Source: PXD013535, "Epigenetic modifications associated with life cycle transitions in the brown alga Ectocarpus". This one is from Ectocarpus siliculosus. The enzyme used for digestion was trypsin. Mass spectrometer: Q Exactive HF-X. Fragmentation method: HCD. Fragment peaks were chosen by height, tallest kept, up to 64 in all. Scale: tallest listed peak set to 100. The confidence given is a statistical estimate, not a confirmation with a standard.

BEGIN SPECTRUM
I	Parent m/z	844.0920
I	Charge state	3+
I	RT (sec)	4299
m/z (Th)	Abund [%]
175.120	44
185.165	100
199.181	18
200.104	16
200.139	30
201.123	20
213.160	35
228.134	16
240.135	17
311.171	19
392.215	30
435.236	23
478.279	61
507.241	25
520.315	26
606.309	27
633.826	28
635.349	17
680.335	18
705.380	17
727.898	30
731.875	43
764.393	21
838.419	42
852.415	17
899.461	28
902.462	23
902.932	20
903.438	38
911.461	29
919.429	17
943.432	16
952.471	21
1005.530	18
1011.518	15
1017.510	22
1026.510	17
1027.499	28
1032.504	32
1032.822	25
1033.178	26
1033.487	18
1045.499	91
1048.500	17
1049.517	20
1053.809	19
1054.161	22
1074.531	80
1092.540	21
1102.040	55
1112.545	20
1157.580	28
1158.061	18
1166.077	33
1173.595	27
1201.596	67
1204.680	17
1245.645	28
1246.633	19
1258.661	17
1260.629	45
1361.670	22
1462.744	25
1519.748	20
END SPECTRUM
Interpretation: KAQLGEVFEFDRTSLESDGVFR
Confidence: 0.90
Molecular formula: C112H172N30O37
Calculated monoisotopic mass: 2529.2500 Da
Precursor error: +1.7 ppm
Share of listed intensity explained: 33%
Order not fixed by the main ion series: G5-E6, F8-D11, R12-E16, S17-D18, G19-F21
Interpreted peaks: 175.120: y1; 200.139: b2; 311.171: b3-17; 478.279: y4; 633.826: y11^2; 680.335: y6; 838.419: p-17^3; 902.932: y15^2; 903.438: y15^2 iso1; 952.471: y16^2; 1045.499: y18^2; 1092.540: y10-18; 1102.040: y19^2; 1166.077: y20^2; 1201.596: y21^2; 1246.633: b11-18